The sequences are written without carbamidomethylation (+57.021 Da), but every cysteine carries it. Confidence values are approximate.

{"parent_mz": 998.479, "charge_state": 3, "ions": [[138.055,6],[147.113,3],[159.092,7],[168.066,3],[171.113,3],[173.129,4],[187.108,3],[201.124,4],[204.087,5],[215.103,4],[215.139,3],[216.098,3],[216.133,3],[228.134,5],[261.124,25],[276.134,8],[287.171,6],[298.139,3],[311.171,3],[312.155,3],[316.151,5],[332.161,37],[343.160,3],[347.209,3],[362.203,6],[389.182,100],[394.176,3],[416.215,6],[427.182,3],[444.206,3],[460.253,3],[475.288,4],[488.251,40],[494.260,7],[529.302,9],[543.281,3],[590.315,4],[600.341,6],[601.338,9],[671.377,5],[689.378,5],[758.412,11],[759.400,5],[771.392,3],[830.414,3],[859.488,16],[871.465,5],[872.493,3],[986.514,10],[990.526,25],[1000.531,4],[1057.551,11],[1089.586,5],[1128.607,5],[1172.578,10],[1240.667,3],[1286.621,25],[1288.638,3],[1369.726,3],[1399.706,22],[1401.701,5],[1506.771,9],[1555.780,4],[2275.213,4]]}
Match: DVTWNSGALHYSDDTELVMGLVDLNTK
Confidence: probable, 90%
Monoisotopic mass: 2992.4124 Da
Matched intensity: 17%
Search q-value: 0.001
Source protein: Collagen alpha-1(VI) chain (col6a1, A0AB32U3A8)
Protein positions: 80-106
Protein's organism: Danio rerio
Order not fixed by the main ion series: D1-V2, W4-L17, G20-L21, N25-T26
Peak assignments:
147.113: y1+
362.203: y3+
475.288: y4+
590.315: y5+
689.378: y6+
859.488: y8+
990.526: y9+
1089.586: y10+
215.103: b2+
316.151: b3+
671.377: y6-H2O+
298.139: b3-H2O+
187.108: a2+
159.092: W immonium

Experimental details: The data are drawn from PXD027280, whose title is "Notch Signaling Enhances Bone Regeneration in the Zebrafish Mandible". Organism(s): Danio rerio. The peptides result from digestion with trypsin. The peptides were measured on Q Exactive HF. The peak lists were processed by MaxQuant, which moves fragments of known charge to their 1+ m/z.